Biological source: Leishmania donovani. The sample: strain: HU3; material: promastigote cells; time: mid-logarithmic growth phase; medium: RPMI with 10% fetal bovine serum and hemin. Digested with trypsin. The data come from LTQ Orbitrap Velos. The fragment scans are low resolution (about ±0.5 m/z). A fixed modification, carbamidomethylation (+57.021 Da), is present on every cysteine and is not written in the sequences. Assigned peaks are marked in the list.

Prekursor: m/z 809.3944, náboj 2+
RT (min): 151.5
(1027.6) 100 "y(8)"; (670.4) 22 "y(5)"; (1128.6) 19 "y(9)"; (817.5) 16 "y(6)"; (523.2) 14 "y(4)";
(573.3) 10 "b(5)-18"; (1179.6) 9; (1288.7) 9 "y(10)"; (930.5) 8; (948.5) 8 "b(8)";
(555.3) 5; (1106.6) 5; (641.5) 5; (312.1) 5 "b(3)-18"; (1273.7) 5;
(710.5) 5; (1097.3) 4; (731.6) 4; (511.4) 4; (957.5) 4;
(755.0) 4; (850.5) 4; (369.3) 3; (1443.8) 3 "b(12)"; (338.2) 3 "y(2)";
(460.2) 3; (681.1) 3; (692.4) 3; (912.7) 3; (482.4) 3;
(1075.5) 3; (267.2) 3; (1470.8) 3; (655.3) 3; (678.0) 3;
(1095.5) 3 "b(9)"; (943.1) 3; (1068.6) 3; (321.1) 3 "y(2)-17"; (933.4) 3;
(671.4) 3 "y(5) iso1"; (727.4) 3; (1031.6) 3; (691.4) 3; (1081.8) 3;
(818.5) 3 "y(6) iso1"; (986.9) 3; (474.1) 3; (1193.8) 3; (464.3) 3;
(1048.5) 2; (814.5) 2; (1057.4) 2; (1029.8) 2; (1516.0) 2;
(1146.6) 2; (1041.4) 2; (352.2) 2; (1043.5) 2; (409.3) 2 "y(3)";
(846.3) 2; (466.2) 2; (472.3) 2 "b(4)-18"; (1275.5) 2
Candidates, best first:
1. ISECTPLFFNAYR: 0.99
Formula: C74H108N18O21S; Theoretical neutral mass: 1616.7657 Da; Intensity explained: 59%; Cleavages seen: 9 of 12; Species: Leishmania donovani; Order not shown by the fragments: I1-E3, P6-L7